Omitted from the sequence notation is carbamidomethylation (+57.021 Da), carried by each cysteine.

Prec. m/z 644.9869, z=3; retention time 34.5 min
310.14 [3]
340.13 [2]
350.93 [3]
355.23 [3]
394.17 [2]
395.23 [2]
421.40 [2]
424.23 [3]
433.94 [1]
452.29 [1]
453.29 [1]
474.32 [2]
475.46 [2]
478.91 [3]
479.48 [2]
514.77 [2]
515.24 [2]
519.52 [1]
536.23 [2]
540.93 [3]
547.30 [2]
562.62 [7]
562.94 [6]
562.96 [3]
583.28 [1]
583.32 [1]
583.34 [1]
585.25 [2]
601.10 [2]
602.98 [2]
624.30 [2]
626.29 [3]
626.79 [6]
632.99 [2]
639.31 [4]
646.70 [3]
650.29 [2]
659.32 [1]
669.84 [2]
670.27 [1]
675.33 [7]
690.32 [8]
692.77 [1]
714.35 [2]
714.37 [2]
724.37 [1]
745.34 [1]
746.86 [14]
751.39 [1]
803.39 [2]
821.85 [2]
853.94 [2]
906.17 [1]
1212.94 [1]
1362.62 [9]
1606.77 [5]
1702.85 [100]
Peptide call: ETPILQMMGKEPTENSK
Match confidence: 0.90
PTMs: none
Chemical formula: C81H137N21O29S2
Precursor error: +2.9 ppm
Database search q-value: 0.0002
From protein: sn-glycerol-3-phosphate-binding periplasmic protein UgpB (ugpB, Q578E6)
Position in protein: 370-386
Stretches of unproven order: E1-T2, P3-I4, M7-E11, P12-K17
Fragment ions: {"y6": 675.33, "y11^2": 626.29, "y12^2": 690.32, "y13^2": 746.86, "y15": 1702.85, "y7-NH3^2": 394.17, "b3-H2O": 310.14, "precursor-NH3^3": 639.31, "ILQ internal": 355.23, "PILQ internal": 452.29}

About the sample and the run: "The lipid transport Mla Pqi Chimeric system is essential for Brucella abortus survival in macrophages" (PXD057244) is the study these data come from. The biological source of the sample is Brucella abortus. Enzyme used for proteolysis: trypsin. The spectra were recorded on timsTOF Pro.